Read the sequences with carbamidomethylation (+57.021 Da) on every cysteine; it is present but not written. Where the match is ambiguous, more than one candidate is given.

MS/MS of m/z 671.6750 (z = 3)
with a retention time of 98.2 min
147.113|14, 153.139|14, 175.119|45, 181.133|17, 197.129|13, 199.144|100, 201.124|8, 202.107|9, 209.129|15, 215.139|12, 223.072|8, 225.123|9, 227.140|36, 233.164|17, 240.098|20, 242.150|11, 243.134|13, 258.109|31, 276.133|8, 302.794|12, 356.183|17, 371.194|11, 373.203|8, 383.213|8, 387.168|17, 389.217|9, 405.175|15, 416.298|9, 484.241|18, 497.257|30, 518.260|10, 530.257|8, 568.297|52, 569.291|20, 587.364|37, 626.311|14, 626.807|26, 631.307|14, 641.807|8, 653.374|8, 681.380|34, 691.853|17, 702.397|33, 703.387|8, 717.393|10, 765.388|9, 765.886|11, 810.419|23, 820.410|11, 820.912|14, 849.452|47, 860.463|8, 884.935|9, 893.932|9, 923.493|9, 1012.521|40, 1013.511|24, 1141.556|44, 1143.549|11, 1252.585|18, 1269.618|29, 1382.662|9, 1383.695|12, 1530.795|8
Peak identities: [(175.119, "y1 +R"), (416.298, "y3 +LK"), (587.364, "y5 +GN"), (702.397, "y6 +D"), (849.452, "y7 +F"), (1012.521, "y8 +Y"), (1141.556, "y9 +E"), (1269.618, "y10 +Q"), (691.853, "y11^2+ +L"), (765.388, "y12^2+ +F"), (893.932, "y14^2+ +EQ"), (227.140, "b2 +[Acetyl]-AL"), (356.183, "b3 +E"), (484.241, "b4 +Q"), (631.307, "b5 +F"), (1252.585, "y10-NH3"), (626.311, "y10-H2O^2+"), (626.807, "y10-NH3^2+"), (820.410, "y13-H2O^2+"), (820.912, "y13-NH3^2+"), (884.935, "y14-H2O^2+"), (209.129, "b2-H2O"), (199.144, "a2"), (215.139, "int(LE-CO)"), (225.123, "int(LE-H2O)"), (240.098, "int(EQ-H2O)"), (242.150, "int(LQ)"), (243.134, "int(LE)"), (258.109, "int(EQ)"), (276.133, "int(QF)"), (371.194, "int(LEQ)"), (387.168, "int(EQF-H2O)"), (389.217, "int(QFL)"), (405.175, "int(EQF)"), (518.260, "int(LEQF)"), (765.886, "y12^2+ M+1")]
Peptide: [Acetyl]-ALEQFLQEYFDGNLKR
Chance of being right: 0.85
Molecular formula: C92H137N23O28
Monoisotopic mass: 2012.0003 Da
Precursor error: +1.4 ppm
Backbone bonds with an ion: 12 of 15
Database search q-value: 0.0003
Species: Mus musculus
Measured neutral mass: 2012.003 Da
Order taken from the database: A1-L2, G12-N13, L14-K15

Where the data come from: In terms of species, the sample is from Mus musculus. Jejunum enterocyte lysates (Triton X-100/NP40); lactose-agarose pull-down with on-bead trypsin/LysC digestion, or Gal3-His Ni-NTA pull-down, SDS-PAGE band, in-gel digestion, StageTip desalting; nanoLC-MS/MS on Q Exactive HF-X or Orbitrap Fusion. Conditions of this sample: strain: C57BL/6; material: jejunum enterocytes. Proteins were proteolysed with trypsin. Note that fragmentation was by HCD.